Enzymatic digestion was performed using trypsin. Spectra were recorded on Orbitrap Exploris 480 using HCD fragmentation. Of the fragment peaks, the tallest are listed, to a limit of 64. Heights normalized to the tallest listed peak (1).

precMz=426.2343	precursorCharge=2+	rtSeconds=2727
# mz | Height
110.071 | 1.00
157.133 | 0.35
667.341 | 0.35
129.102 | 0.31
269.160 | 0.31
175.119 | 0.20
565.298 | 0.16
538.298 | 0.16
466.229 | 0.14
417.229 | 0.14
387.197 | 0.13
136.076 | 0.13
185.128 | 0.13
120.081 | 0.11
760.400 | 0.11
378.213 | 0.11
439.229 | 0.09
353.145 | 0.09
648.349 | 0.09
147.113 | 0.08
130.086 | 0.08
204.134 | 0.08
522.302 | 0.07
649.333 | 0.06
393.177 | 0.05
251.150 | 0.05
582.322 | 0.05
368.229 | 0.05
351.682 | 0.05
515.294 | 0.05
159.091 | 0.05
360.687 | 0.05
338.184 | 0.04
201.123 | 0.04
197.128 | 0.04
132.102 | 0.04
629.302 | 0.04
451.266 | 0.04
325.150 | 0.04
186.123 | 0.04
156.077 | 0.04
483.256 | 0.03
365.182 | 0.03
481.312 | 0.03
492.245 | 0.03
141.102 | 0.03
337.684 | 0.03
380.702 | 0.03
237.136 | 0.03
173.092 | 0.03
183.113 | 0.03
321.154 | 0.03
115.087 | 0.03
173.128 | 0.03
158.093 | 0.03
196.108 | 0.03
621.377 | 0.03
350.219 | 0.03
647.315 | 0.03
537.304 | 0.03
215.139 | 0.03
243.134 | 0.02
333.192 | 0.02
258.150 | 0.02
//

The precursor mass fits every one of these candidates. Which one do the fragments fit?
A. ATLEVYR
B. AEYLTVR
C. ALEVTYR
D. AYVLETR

Option: C; peptide: ALEVTYR. Matching b and y ions: 3 for A, 1 for B, 6 for C and 1 for D.

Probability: 99%
Peak annotations:
136.08  imm(Y)
157.13  a2
158.09  y1-NH3
175.12  y1
185.13  b2
321.15  y2-NH3
338.18  y2
417.23  parent-H2O++
439.23  y3
538.30  y4
649.33  y5-H2O
667.34  y5